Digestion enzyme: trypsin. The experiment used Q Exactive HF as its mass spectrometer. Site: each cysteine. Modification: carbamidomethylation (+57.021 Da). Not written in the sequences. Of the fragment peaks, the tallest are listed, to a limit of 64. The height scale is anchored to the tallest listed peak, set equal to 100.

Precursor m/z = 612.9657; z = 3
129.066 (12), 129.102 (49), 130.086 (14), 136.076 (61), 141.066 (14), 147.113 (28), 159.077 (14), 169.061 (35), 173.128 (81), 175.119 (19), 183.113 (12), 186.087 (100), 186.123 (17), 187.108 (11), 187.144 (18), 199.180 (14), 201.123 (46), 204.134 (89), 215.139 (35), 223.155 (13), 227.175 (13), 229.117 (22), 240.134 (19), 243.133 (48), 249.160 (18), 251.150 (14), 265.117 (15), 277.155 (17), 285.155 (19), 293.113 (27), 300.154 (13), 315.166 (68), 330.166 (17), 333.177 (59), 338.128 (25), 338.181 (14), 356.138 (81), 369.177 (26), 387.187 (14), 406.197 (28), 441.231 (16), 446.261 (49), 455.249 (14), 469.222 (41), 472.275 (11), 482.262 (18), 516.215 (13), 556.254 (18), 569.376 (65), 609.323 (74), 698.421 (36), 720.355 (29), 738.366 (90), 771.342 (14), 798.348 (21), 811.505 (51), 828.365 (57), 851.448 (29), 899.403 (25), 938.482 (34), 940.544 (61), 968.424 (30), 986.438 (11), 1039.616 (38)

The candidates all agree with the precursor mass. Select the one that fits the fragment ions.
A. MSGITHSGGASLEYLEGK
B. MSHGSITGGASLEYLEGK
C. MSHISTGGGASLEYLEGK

The answer is C. Compare the matched b and y ions: 12 for A, 13 for B and 15 for C.

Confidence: 99%
Ion assignments:
ion	m/z
internal-GA	129.066
y1-H2O+	129.102
y1-NH3+	130.086
imm Y	136.076
internal-TG-H2O	141.066
y1+	147.113
internal-TG	159.077
internal-IS-CO	173.128
internal-IS-H2O	183.113
internal-GGA	186.087
y2-H2O+	186.123
y2-NH3+	187.108
internal-IS	201.123
y2+	204.134
internal-LE-CO	215.139
internal-HI-CO	223.155
internal-LE	243.133
internal-YL-CO	249.160
internal-HI	251.150
internal-EY-CO	265.117
internal-YL	277.155
internal-EY	293.113
internal-LEG	300.154
y3-H2O+	315.166
internal-SLE	330.166
y3+	333.177
b3-H2O+	338.128
internal-SHI	338.181
b3+	356.138
internal-LEY	406.197
y4+	446.261
b4+	469.222
b5+	556.254
y5+	609.323
y6-H2O+	720.355
y6+	738.366
b8+	771.342
b9+	828.365
y7+	851.448
b10+	899.403
y8+	938.482
b11-H2O+	968.424
b11+	986.438